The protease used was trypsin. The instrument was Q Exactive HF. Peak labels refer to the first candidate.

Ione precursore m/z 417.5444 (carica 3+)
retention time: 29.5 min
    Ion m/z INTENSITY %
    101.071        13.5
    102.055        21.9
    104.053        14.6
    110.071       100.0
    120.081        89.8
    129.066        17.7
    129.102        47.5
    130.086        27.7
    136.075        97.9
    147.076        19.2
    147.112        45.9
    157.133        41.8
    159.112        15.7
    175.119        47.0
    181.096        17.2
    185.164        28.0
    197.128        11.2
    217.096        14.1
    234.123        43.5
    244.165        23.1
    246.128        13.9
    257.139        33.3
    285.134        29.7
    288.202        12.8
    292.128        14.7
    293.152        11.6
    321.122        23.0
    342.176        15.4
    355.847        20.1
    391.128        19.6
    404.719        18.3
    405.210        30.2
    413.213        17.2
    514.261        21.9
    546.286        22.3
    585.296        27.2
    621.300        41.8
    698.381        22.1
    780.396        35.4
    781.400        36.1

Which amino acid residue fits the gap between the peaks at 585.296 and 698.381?
They sit 113.085 apart, and that matches leucine or isoleucine (L/I) (residue mass 113.084).

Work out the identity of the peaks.
y1 147.112
y3 413.213
y4 514.261
y5 585.296
y5++ 293.152
y6 698.381
y1-H2O 129.102
y1-NH3 130.086
y7-H2O++ 404.719
y7-NH3++ 405.210
a2 234.123
YQ internal 292.128
Imm-Q 101.071
Imm-E 102.055
Imm-H 110.071
Imm-F 120.081
Imm-Y 136.075

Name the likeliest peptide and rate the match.
NFYQLATHEK 99%

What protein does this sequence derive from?
Peptidyl-prolyl cis-trans isomerase (LOC116286992, A0A6P8HAF1, Actinia tenebrosa), residues 58 to 67.